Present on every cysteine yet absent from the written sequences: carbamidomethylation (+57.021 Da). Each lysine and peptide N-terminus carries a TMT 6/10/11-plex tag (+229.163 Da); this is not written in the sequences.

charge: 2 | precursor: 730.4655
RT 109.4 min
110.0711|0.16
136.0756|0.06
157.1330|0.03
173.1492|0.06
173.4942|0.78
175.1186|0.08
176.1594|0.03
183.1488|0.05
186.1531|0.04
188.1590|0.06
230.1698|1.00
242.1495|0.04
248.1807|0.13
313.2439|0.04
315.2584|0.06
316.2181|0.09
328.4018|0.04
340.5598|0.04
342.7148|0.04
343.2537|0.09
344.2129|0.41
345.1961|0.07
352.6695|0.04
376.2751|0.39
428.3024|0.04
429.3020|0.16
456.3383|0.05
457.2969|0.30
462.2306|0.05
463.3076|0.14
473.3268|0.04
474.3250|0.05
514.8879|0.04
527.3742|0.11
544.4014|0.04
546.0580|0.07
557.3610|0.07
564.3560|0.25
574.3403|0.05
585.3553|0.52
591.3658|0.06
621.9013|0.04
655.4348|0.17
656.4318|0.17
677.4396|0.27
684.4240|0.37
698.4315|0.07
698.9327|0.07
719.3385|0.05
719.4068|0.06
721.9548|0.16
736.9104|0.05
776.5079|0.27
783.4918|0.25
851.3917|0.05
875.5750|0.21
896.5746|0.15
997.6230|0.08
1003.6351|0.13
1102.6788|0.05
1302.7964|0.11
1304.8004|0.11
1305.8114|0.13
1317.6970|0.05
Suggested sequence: NLQVVLTSK
Posterior probability: 0.99
Modified residues: only the fixed ones
Elemental formula: C60[13C]8H120N14[15N]2O18
Calculated monoisotopic mass: 1458.9176 Da
Precursor error: -0.8 ppm
Bond coverage: 8 of 8
Residues the ladder does not order: none
Peak assignments:
| m/z | ion |
|---|---|
| 230.1698 | tag ion |
| 242.1495 | int(LQ) |
| 316.2181 | a1 |
| 344.2129 | b1 |
| 376.2751 | y1 |
| 429.3020 | a2 |
| 457.2969 | b2 |
| 463.3076 | y2 |
| 557.3610 | a3 |
| 564.3560 | y3 |
| 585.3553 | b3 |
| 656.4318 | a4 |
| 677.4396 | y4 |
| 684.4240 | b4 |
| 721.9548 | precursor-17^2 |
| 776.5079 | y5 |
| 783.4918 | b5 |
| 875.5750 | y6 |
| 896.5746 | b6 |
| 997.6230 | b7 |
| 1003.6351 | y7 |

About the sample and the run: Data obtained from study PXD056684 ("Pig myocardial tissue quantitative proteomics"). The sample derives from Sus scrofa domesticus. Experimental condition: strain: Large White; material: myocardial tissue. The enzyme used for digestion was trypsin. Measured on Orbitrap Fusion (HCD).